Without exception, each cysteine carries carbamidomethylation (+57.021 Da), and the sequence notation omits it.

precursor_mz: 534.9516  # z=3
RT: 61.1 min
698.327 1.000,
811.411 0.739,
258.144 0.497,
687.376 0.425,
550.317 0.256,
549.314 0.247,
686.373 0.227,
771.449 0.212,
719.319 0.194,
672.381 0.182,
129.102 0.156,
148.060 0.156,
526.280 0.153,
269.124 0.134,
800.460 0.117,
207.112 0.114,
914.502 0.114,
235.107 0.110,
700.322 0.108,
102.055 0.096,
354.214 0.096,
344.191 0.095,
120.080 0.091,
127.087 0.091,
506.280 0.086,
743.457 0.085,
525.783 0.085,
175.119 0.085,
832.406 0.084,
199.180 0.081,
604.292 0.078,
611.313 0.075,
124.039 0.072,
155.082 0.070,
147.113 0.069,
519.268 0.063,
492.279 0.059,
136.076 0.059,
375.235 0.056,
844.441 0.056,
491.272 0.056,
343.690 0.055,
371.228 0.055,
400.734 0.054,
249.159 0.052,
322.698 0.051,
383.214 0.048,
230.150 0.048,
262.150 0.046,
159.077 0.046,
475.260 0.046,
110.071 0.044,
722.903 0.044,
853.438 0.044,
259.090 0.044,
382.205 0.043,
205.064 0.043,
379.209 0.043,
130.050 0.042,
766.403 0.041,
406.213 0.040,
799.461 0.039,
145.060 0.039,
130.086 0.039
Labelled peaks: 147.113 (y1 +K) | 604.292 (y5) | 719.319 (y6 +D) | 832.406 (y7 +L) | 766.403 (y13++) | 159.077 (b2 +AS) | 672.381 (b6) | 771.449 (b7 +V) | 129.102 (y1-H2O) | 130.086 (y1-NH3) | 258.144 (y2-NH3) | 743.457 (a7) | 102.055 (immonium E) | 120.080 (immonium F)
Proposed peptides:
1. ASIRPFVLDAEEQK: 0.99
Modifications: none
Molecular formula: C71H115N19O23
Precursor error: -5.2 ppm

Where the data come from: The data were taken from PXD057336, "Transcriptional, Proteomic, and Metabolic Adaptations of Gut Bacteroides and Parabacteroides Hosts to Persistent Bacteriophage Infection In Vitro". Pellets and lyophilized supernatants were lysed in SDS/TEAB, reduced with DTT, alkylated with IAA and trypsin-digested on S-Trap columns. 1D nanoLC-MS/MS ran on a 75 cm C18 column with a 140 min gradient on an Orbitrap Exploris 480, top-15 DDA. The proteins underwent trypsin digestion. Fragmentation by HCD; spectra measured on Orbitrap Exploris 480.